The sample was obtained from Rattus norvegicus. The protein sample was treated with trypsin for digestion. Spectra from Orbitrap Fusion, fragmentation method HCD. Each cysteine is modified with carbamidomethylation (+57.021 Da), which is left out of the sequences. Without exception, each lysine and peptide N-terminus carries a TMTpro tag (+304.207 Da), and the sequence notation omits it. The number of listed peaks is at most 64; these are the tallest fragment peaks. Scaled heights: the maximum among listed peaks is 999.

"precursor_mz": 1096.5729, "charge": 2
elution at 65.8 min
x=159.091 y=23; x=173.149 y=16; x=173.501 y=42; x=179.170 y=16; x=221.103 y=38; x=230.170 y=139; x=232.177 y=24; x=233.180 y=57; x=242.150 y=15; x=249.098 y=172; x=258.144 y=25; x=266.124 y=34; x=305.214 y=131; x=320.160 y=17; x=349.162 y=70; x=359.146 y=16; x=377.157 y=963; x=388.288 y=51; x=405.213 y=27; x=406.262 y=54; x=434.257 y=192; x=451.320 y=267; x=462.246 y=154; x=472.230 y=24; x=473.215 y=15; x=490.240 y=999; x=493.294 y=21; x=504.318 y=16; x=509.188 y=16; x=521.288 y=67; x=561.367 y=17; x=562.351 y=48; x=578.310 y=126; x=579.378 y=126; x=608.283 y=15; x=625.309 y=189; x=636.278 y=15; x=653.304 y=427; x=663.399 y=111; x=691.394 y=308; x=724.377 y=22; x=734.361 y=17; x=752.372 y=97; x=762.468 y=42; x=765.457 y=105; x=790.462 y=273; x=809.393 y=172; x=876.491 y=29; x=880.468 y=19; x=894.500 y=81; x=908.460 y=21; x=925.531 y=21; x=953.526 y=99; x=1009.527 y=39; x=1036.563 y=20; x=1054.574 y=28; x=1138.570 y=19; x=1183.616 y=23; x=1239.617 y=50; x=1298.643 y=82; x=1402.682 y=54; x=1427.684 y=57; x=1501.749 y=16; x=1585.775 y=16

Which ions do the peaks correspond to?
451.32 (y1); 579.38 (y2); 765.46 (y3); 894.50 (y4); 1009.53 (y5); 1138.57 (y6); 1239.62 (y7); 1402.68 (y8); 1501.75 (y9); 434.26 (b1); 521.29 (b2); 578.31 (b3); 691.39 (b4); 790.46 (b5); 953.53 (b6); 1054.57 (b7); 1183.62 (b8); 1298.64 (b9); 1427.68 (b10); 561.37 (y2-H2O); 562.35 (y2-NH3); 876.49 (y4-H2O); 1036.56 (b7-H2O); 406.26 (a1); 493.29 (a2); 663.40 (a4); 762.47 (a5); 925.53 (a6); 258.14 (internal-SGL); 509.19 (internal-YTED); 159.09 (imm. W); 305.21 (whole tag)

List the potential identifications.
- ESGLVYTEDEWQK - 0.99

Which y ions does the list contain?
y1, y2, y3, y4, y5, y6, y7, y8 and y9.

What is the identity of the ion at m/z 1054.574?
What appears at m/z 1054.574 is b7, namely the first 7 residues (ESGLVYT), charge 1+.

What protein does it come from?
ubiquitinyl hydrolase 1 (Otud7b, A0A0G2K5N0), residues 267 to 279.